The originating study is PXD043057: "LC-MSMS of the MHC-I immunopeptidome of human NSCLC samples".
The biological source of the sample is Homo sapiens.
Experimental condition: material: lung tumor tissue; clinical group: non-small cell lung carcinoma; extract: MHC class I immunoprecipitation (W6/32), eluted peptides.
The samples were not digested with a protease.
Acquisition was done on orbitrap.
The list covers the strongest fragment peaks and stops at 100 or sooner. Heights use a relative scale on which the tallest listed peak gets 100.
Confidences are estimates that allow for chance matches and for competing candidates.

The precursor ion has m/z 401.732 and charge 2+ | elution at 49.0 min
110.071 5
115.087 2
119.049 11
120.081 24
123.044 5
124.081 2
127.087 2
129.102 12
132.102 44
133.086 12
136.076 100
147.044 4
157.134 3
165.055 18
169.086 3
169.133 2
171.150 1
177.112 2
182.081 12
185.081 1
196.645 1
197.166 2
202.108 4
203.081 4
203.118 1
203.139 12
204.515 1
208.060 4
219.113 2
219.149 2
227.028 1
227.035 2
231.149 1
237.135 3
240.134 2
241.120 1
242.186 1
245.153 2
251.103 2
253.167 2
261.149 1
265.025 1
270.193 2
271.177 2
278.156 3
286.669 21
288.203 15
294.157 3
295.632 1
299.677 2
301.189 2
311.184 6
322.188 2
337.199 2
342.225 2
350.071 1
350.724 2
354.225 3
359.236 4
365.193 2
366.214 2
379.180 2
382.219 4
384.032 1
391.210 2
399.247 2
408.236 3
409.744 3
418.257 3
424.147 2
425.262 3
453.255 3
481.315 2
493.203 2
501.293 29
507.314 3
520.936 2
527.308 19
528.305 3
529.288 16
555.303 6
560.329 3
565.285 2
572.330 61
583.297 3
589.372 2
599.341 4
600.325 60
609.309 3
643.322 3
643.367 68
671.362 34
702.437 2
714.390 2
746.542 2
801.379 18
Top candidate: GPRAFAAL 0.95
Monoisotopic mass: 801.4497 Da
Intensity explained: 48%
Protein's organism: Homo sapiens
Order not fixed by the main ion series: G1-R3
Fragment assignments: 120.081 -> F immonium, 127.087 -> a2, 132.102 -> y1, 203.139 -> y2, 294.157 -> b3-NH3, 311.184 -> b3, 354.225 -> a4, 365.193 -> b4-NH3, 382.219 -> b4, 501.293 -> a5, 529.288 -> b5, 572.330 -> a6, 583.297 -> b6-NH3, 600.325 -> b6, 643.367 -> a7, 671.362 -> b7